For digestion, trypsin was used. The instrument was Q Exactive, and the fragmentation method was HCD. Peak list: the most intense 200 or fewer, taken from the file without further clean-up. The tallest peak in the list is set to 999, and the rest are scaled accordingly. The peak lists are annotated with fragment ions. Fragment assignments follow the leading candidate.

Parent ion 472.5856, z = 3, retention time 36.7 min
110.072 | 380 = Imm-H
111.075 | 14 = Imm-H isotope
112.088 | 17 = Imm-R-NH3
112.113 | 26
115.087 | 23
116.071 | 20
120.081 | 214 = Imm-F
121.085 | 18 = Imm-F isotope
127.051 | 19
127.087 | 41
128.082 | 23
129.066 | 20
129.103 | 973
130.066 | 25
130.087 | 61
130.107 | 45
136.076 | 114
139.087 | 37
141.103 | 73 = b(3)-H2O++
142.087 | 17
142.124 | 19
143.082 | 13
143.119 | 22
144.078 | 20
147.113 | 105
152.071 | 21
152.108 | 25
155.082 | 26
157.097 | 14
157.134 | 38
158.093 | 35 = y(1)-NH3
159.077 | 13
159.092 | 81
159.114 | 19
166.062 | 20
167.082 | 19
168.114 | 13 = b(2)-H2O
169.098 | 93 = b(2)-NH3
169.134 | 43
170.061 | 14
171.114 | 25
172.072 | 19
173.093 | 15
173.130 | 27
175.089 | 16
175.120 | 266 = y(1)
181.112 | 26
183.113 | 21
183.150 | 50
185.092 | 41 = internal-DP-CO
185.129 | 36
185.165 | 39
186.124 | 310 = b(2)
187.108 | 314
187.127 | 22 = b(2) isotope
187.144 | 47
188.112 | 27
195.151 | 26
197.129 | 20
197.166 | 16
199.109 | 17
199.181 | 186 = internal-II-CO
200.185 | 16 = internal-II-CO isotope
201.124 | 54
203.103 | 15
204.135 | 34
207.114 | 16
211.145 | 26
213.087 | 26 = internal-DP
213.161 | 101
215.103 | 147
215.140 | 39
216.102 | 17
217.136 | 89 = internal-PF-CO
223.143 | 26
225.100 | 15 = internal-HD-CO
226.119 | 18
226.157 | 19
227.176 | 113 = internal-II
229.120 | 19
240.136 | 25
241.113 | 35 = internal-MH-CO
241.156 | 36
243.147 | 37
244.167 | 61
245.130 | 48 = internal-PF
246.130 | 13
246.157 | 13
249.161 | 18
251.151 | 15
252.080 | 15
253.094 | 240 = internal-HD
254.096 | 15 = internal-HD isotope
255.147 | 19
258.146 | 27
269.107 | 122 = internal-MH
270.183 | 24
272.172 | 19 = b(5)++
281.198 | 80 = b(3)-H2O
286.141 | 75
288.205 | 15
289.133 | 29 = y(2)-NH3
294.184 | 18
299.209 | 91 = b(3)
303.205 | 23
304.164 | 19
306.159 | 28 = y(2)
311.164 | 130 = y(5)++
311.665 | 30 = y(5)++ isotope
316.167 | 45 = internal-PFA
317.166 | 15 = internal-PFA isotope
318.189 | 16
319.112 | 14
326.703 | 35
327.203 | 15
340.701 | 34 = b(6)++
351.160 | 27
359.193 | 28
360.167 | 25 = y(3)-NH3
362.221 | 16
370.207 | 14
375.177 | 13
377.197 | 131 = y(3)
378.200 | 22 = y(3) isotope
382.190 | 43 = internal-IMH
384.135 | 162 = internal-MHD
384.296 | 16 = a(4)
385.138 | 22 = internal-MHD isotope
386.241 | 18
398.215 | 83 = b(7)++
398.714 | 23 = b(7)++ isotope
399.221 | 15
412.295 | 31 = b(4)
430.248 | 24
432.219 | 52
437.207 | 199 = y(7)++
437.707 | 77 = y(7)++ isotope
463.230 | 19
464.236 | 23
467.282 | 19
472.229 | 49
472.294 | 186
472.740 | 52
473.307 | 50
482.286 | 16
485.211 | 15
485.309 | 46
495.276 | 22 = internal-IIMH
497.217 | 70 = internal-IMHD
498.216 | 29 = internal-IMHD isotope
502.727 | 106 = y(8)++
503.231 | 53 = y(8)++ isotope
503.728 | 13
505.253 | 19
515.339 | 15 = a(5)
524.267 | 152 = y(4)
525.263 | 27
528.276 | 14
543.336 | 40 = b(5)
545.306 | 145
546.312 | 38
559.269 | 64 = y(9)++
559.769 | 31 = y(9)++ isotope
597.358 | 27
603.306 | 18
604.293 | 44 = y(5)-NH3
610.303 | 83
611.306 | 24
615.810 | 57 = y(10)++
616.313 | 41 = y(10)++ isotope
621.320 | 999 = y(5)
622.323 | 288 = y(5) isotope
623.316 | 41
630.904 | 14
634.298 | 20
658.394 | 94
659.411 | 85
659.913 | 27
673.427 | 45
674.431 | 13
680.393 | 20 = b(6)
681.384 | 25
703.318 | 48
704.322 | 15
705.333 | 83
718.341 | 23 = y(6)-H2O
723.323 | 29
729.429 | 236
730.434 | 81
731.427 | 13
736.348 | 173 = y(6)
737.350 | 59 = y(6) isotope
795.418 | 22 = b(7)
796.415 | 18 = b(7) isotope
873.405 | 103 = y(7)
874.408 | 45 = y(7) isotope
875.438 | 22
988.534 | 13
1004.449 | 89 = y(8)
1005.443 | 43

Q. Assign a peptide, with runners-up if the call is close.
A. GKIIMHDPFAMR (prob. 99%)

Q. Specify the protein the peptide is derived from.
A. Phosphoenolpyruvate carboxykinase, cytosolic [GTP] (PCK1, P35558), residues 472 to 483; the same sequence is also encoded elsewhere (other genes: 1).

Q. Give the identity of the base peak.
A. The peak at m/z 621.320 is assigned to y(5), which represents the last 5 residues (PFAMR), charge 1+.